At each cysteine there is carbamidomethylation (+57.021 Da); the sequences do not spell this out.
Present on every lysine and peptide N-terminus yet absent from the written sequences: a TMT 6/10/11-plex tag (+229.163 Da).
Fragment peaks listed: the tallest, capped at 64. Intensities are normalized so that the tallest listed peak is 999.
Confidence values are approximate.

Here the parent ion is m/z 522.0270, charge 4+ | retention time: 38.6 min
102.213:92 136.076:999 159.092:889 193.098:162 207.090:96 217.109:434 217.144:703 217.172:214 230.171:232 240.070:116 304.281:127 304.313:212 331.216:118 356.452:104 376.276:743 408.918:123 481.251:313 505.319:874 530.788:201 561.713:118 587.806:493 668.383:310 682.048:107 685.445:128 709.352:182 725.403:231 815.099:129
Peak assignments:
mz,ion
136.076,immonium Y
159.092,immonium W
230.171,intact tag
376.276,y1
481.251,b6(2+)
505.319,y2
530.788,b7(2+)
587.806,b8(2+)
668.383,y3
709.352,b10(2+)
725.403,y4
Candidate: RPFSEDVNWGYEK (confidence 0.99)
PTMs: only the fixed ones
Calculated mass: 2084.0733 Da
Bond coverage: 7 of 12
Taxon: Rattus norvegicus
Precursor neutral mass: 2084.079 Da
Order not shown by the fragments: R1-D6

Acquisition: Organism: Rattus norvegicus. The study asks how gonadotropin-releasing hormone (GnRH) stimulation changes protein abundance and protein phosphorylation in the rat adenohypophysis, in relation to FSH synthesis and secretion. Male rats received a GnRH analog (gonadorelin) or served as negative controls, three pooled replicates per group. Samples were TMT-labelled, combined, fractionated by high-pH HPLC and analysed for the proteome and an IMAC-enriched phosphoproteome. Digestion enzyme: trypsin. The peptide ions were fragmented by HCD; the mass spectrometer was Q Exactive HF.